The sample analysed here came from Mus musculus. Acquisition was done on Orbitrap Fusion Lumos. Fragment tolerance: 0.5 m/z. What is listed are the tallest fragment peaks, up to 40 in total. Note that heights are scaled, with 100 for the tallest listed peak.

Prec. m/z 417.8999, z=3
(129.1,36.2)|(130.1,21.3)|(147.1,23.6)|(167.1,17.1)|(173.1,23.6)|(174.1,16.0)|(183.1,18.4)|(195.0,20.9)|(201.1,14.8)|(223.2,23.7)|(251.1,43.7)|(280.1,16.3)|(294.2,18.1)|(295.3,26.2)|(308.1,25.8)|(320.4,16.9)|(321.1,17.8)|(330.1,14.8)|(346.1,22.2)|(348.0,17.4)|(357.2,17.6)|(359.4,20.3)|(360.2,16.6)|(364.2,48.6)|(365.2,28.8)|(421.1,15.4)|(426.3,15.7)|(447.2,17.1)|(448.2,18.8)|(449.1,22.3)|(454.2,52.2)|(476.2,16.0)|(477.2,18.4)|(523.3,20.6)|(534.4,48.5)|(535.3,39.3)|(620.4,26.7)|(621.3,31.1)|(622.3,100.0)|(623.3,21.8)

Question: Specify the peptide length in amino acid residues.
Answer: The peptide has 11 residues.

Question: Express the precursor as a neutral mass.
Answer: The expression (m/z − 1.00728) × 3 evaluates to 1250.678 Da.

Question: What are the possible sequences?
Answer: LLHLGPPS(+79.97)PLK - very strong

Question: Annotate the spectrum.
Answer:
- y_1-H2O+, 129.1
- y_1+, 147.1
- y_3+, 357.2
- b_3+, 364.2
- y_4-H3PO4+, 426.3
- b_8++ or b_9-H3PO4++, 448.2
- b_4+, 477.2
- y_5-H3PO4+, 523.3
- b_5+, 534.4
- y_5+, 621.3